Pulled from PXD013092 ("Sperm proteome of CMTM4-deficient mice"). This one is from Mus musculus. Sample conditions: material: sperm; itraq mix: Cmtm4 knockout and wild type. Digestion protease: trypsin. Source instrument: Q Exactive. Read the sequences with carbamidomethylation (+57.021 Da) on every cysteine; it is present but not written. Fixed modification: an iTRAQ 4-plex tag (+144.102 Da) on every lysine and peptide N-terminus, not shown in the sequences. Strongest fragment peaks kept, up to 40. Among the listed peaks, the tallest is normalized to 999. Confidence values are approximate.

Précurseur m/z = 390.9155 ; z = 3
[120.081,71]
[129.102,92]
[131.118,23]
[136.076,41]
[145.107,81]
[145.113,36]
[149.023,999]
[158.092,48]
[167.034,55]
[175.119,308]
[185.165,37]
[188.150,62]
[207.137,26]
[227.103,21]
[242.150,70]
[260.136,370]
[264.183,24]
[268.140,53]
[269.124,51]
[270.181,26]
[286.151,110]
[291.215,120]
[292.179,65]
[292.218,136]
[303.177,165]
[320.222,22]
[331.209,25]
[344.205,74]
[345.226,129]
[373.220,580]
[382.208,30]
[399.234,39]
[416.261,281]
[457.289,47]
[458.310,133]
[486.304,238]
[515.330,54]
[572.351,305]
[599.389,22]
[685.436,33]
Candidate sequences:
1. DLILGVLQR 0.99
Elemental formula: C50[13C]3H95N14[15N]O14
Theoretical neutral mass: 1169.7254 Da
Mass error: -0.6 ppm
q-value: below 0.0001
Protein: Synaptotagmin-like protein 4 (Sytl4, Q9R0Q1)
Residues: 16-24
Species: Mus musculus
Order not fixed by the main ion series: none
Fragment annotation:
y1	175.119
y2	303.177
y3	416.261
y4	515.330
y5	572.351
y6	685.436
b1	260.136
b2	373.220
b3	486.304
b4	599.389
y1-NH3	158.092
y2-NH3	286.151
y3-NH3	399.234
a2	345.226
a3	458.310
int. LQ	242.150
int. LGV	270.181